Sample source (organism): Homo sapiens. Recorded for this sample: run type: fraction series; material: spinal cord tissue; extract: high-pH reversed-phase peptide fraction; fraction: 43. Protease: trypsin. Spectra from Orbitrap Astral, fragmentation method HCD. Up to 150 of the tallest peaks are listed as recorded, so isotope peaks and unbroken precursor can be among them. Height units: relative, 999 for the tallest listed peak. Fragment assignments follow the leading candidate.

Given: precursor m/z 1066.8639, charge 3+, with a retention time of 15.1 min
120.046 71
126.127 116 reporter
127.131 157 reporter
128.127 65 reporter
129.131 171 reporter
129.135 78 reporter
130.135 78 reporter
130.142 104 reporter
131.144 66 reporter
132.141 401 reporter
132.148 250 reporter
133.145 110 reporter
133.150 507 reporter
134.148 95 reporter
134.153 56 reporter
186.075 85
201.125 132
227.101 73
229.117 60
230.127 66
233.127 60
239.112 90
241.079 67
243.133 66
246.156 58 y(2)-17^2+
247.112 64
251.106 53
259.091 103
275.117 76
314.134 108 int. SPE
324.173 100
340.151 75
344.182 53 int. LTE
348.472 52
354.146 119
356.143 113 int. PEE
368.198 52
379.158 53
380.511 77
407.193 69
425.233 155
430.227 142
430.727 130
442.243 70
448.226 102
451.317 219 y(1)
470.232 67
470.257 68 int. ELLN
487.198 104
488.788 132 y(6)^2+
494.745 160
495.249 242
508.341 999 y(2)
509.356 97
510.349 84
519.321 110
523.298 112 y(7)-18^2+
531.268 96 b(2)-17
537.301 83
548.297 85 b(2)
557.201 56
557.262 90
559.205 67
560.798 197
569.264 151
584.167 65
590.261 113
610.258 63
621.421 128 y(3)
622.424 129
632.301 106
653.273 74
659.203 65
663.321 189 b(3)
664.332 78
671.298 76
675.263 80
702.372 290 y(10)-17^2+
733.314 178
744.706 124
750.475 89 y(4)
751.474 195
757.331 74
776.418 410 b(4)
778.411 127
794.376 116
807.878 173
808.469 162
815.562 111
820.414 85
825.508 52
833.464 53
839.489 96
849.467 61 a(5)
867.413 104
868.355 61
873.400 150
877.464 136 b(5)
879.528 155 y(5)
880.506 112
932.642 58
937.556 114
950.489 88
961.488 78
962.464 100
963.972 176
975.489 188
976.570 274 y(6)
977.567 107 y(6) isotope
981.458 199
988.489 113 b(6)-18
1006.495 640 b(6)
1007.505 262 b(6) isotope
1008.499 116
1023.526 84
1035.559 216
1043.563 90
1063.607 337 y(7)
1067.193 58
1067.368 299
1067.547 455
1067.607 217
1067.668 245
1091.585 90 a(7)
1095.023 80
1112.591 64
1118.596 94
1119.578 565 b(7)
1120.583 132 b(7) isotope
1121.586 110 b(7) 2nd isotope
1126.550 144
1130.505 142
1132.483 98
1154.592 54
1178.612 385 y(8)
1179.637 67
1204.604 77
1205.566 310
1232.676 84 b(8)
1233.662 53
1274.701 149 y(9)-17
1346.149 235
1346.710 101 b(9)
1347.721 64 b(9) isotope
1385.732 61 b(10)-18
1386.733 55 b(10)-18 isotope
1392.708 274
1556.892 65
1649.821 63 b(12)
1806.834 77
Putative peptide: (tmtpro)-NEDLTELLNGMDEELDSPEELGK(tmtpro) (prob. 0.99)
Modifications: a TMTpro tag on the N-terminus and a TMTpro tag on K23 | Formula: C123[13C]14H222N28[15N]4O52S | Calculated mass: 3197.5783 Da | Intensity explained: 45% | Bond coverage: 17 of 22 | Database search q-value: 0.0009 | Observed mass: 3197.570 Da | Order not fixed by the main ion series: N1-E2, G10-D12, E13-L15